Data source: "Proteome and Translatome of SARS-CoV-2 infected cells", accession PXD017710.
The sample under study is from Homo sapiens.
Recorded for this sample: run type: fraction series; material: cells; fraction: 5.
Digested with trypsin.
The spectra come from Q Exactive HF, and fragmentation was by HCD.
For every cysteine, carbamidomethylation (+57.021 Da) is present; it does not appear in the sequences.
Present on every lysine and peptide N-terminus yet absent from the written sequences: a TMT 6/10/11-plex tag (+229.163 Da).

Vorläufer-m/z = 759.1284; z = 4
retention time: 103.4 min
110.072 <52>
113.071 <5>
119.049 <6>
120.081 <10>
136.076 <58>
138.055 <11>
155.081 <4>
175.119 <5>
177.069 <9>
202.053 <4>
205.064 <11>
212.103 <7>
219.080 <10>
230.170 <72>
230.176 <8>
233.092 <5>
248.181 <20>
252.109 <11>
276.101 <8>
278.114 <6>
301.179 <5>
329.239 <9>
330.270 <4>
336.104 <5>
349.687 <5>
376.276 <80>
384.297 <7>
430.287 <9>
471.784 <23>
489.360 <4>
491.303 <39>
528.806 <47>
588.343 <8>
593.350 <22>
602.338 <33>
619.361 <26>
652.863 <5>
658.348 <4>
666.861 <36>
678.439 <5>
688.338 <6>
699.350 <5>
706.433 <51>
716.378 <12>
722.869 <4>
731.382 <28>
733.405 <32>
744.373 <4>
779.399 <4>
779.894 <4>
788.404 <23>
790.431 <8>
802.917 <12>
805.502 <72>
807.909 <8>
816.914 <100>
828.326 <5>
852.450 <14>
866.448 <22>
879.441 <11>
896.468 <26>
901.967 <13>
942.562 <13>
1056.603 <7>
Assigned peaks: 110.07 (Imm-H); 120.08 (Imm-F); 136.08 (Imm-Y); 177.07 (internal-M(+15.99)G-CO); 205.06 (internal-M(+15.99)G); 219.08 (internal-AM(+15.99)); 230.17 (whole tag); 252.11 (internal-HN); 276.10 (internal-AM(+15.99)G); 278.11 (internal-YN); 301.18 (y(3)-H2O^2+); 329.24 (b(1)); 336.10 (internal-M(+15.99)GM); 376.28 (y(1)); 430.29 (b(2)); 471.78 (b(6)^2+); 491.30 (y(2)); 528.81 (b(7)^2+); 593.35 (b(3)); 602.34 (b(8)^2+); 619.36 (y(3)); 658.35 (b(9)-NH3^2+); 666.86 (b(9)^2+); 678.44 (a(4)); 706.43 (b(4)); 716.38 (y(4)-NH3); 722.87 (b(10)-NH3^2+); 731.38 (b(10)^2+); 733.41 (y(4)); 779.40 (b(12)-H2O^2+); 779.89 (b(12)-NH3^2+); 788.40 (b(12)^2+); 805.50 (b(5)); 807.91 (b(13)-H2O^2+); 816.91 (b(13)^2+); 866.45 (b(14)^2+); 879.44 (y(5)-NH3); 896.47 (y(5)); 901.97 (b(15)^2+); 942.56 (b(6)); 1056.60 (b(7))
Call: VTYLVHNFEEGGGVAM(+15.99)GMYNQDK
Confidence in the match: 0.55
Competing matches: VTYLVHNFEEGGGVAMGM(+15.99)YNQDK (confidence 0.40)
Localization is not certain.
Source protein: Isocitrate dehydrogenase [NADP] cytoplasmic (IDH1, O75874); Position in protein: 165-187; Species: Homo sapiens; Measured neutral mass: 3032.484 Da